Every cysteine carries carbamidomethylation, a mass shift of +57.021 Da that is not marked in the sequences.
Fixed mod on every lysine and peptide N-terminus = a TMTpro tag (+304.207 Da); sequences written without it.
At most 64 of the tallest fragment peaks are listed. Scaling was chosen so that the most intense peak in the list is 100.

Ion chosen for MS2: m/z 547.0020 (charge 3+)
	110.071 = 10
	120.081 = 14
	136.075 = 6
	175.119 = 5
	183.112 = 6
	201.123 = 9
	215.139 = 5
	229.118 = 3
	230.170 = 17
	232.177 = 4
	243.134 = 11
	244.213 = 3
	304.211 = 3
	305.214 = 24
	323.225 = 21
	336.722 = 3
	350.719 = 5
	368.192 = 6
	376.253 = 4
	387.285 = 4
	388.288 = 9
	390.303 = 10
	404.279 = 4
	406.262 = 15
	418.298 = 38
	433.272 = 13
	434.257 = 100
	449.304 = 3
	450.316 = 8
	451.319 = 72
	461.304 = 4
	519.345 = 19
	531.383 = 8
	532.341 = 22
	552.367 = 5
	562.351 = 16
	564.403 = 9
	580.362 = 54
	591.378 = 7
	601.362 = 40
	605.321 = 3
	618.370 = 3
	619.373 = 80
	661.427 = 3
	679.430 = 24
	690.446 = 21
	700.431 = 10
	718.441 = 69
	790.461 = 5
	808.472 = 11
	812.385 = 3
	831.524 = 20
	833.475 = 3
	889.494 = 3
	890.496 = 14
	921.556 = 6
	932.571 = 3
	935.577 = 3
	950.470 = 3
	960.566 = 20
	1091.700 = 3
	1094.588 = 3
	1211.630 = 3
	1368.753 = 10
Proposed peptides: {"LNSVLEVEK": "almost certain, 99%"}
PTMs: only the fixed ones
Share of listed intensity explained: 61%
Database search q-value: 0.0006
Fragment matches:
201.123: int(EV-CO)
215.139: int(LE-CO)
229.118: int(EV)
243.134: int(LE)
305.214: tag ion
390.303: a1
418.298: b1
451.319: y1
532.341: b2
562.351: y2-H2O
580.362: y2
591.378: a3
601.362: b3-H2O
619.373: b3
679.430: y3
690.446: a4
700.431: b4-H2O
718.441: b4
790.461: y4-H2O
808.472: y4
831.524: b5
921.556: y5
932.571: a6
960.566: b6

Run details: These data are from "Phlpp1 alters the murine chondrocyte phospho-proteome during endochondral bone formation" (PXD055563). Organism of origin: Mus musculus. Recorded for this sample: material: chondrocytes; extract: total protein (unenriched); fraction: 09. The proteins underwent trypsin digestion. Source instrument: Orbitrap Fusion Lumos.